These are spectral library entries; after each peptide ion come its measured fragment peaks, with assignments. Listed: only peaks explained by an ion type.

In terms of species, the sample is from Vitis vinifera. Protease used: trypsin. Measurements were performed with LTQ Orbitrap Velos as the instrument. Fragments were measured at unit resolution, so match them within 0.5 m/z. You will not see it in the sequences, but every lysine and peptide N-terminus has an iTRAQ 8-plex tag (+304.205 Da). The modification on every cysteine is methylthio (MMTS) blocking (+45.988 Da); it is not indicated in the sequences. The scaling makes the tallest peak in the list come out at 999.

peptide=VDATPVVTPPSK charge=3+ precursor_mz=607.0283
318.21   152 y(3)^2 | 346.20   20 b(4)^2 | 366.77   999 y(4)^2 | 394.76   49 b(5)^2 | 404.29   33 b(1) | 417.35   45 y(5)^2
444.39   35 b(6)^2 | 451.34   157 y(1) | 493.85   123 b(7)^2 | 519.30   59 b(2) | 535.23   61 b(8)-H2O^2 | 538.37   68 y(2)
544.30   410 b(8)^2 | 583.97   63 b(9)-H2O^2 | 590.35   96 b(3) | 601.01   256 parent-H2O^3 | 635.41   313 y(3) | 663.41   21 a(4)
673.38   107 b(4)-H2O | 691.40   285 b(4) | 732.50   728 y(4) | 833.54   118 y(5) | 887.53   310 b(6) | 986.59   180 b(7)
1069.65   69 b(8)-H2O | 1087.65   271 b(8)
Reliability: almost certain